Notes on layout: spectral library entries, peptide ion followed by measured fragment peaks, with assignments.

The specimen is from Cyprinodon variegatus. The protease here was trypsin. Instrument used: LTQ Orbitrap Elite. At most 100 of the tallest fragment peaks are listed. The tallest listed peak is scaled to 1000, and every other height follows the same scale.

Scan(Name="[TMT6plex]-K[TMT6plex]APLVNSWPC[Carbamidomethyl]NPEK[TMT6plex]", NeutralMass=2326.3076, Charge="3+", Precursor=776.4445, peakList=[(1081.714,1000,"b6"),(868.603,660,"b4"),(840.607,599,"a4"),(602.371,594,"y3"),(967.670,480,"b5"),(255.248,456),(1168.750,444,"b7"),(973.497,426,"y6"),(159.092,406,"immonium W"),(251.247,393),(658.465,367,"b2"),(230.170,345,"whole tag"),(1140.739,262),(255.261,259),(1150.723,243),(376.276,240,"y1"),(939.672,221,"a5"),(716.414,220,"y4"),(587.427,208,"b1"),(876.443,174,"y5"),(258.090,154,"internal PC[Carbamidomethyl]"),(257.268,154),(630.470,154,"a2"),(257.255,147),(1309.804,146),(1326.818,125),(261.269,121),(755.517,117,"b3"),(1053.717,111,"a6"),(230.096,84,"internal PC[Carbamidomethyl]-CO"),(429.088,76),(372.133,69,"internal PC[Carbamidomethyl]N"),(505.319,61,"y2"),(699.389,51,"y4-NH3"),(559.432,48,"a1"),(294.218,47,"b1^2"),(275.081,46,"internal C[Carbamidomethyl]N"),(1123.733,45),(985.687,44),(281.124,44),(727.380,41),(341.683,38),(434.308,35),(1007.685,35),(711.527,34),(1169.732,33),(280.220,33),(230.059,33),(301.689,32,"y3^2"),(170.060,31),(887.408,31),(926.590,30),(540.856,30),(575.369,30),(132.081,29),(133.043,28,"immonium C(cam)"),(654.909,28),(330.270,26),(115.086,25),(173.149,25),(246.123,24),(313.243,23),(483.841,23),(344.138,22),(462.342,22),(1937.114,21),(1952.282,21),(518.851,21),(202.081,21,"internal NS"),(175.156,20),(645.893,20),(455.810,20),(1152.673,20),(812.557,19),(487.308,19,"y2-H2O"),(503.347,19),(986.619,19),(1414.486,19),(1616.242,19),(569.873,19),(1783.915,18),(1301.771,18),(1177.689,17),(1249.065,17),(1006.540,16),(1218.489,16),(1116.944,16),(1257.342,16),(1284.822,16),(1354.825,16,"b8"),(1157.076,15),(584.370,15),(553.874,15),(617.849,15),(447.253,15),(834.030,15),(852.542,14),(622.328,14),(933.493,14),(282.180,14,"internal APL")])
Confidence: 0.99

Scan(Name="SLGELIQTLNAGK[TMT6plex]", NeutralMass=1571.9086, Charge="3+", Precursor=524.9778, peakList=[(173.129,1000,"a2"),(618.377,558,"y4"),(433.297,547,"y2"),(300.155,358,"internal LGE"),(251.247,347),(230.171,327,"whole tag"),(255.249,324),(504.335,269,"y3"),(187.071,229),(429.088,229),(201.123,219,"b2"),(376.276,199,"y1"),(387.187,175,"b4"),(601.352,166,"y4-NH3"),(257.268,142),(793.438,120),(212.103,119),(199.181,116),(734.404,104),(500.272,102,"b5"),(478.286,99),(257.664,99),(514.319,97),(187.144,95),(101.071,95,"immonium Q"),(258.146,94,"b3"),(731.464,91,"y5"),(413.240,90,"internal LGEL"),(482.261,89,"b5-H2O"),(259.275,86),(369.176,86,"b4-H2O"),(606.344,86),(257.255,83),(1537.172,82),(992.993,79),(423.738,79),(1173.863,78),(1360.169,76),(1097.916,75),(1288.920,72),(1536.230,71),(1017.184,67),(1402.857,67),(1017.033,66),(1253.936,64),(922.484,64),(955.539,63,"b9"),(663.076,63),(769.259,63),(934.373,62),(1019.468,62),(102.055,61,"immonium E"),(775.273,59),(1010.734,59),(906.607,59),(367.209,59),(925.529,56),(509.389,54),(472.276,54,"y7-NH3^2"),(621.150,54),(785.999,51),(449.234,49),(596.742,49),(377.238,49),(522.920,47),(249.795,45),(441.204,45),(385.134,44),(480.321,44),(183.113,44,"b2-H2O"),(312.041,42),(199.244,41),(313.178,40),(283.022,40),(308.724,40),(179.425,40),(263.969,40),(327.653,40),(236.255,39),(136.548,39),(124.122,39),(335.345,39),(306.153,39),(357.842,38),(215.696,38),(359.193,38,"a4"),(207.742,38),(353.774,38),(241.191,37),(100.930,37),(325.185,37),(199.661,37),(254.463,36),(159.076,36),(172.590,36),(292.434,35),(103.104,35),(113.102,34),(190.448,34),(120.081,32)])
Confidence: 0.99

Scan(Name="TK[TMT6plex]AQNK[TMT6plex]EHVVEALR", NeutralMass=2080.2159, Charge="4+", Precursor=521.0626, peakList=[(1258.752,1000,"b7"),(253.242,980),(230.171,896,"whole tag"),(587.351,869,"y5"),(110.071,738,"immonium H"),(459.313,698,"b2"),(255.249,557),(686.419,539,"y6"),(1230.756,487,"a7"),(251.248,452),(175.119,379,"y1"),(1129.713,352,"b6"),(257.255,345),(823.478,304,"y7"),(255.261,303),(760.426,279),(257.268,277),(248.181,267),(488.282,262,"y4"),(1121.702,231),(456.610,208),(259.275,207),(386.259,200),(101.071,196,"immonium Q"),(445.637,189),(359.240,188,"y3"),(433.299,176),(330.271,167),(530.351,158,"b3"),(429.305,156),(1423.821,139,"y10"),(772.449,127,"b5"),(658.410,126,"b4"),(466.275,126),(271.178,125,"y2-NH3"),(300.156,121,"internal VEA"),(1299.138,111),(415.289,110),(560.345,109),(336.205,108,"internal HVV"),(1140.853,107),(561.552,106),(1179.416,105),(1961.043,104),(551.363,103),(710.413,102),(209.140,102),(158.093,99,"y1-NH3"),(1587.696,94),(221.104,94),(544.330,94),(789.474,91),(689.385,88),(1147.195,88),(1099.843,88),(1370.803,88),(102.055,86,"immonium E"),(301.059,86),(1528.544,85),(703.432,85),(429.090,84),(229.119,83),(313.243,82),(201.124,82),(1415.672,82),(171.149,81),(489.969,81),(274.192,80),(445.960,79),(472.309,79),(371.901,78),(1432.407,78),(557.848,77),(1357.665,77),(1235.872,76),(607.873,76),(472.741,76),(980.416,76),(237.135,73),(1274.907,71),(1379.966,70),(443.787,67),(157.126,67),(672.918,67),(744.507,66),(757.601,66),(864.748,66),(826.311,65),(345.197,65),(557.360,65,"internal K[TMT6plex]AQ"),(985.560,63),(376.274,62),(601.348,62,"internal NK[TMT6plex]E"),(765.931,62),(355.710,61),(536.289,61),(445.747,60),(685.115,60),(328.187,59,"internal VVE"),(744.393,59)])
Confidence: 0.99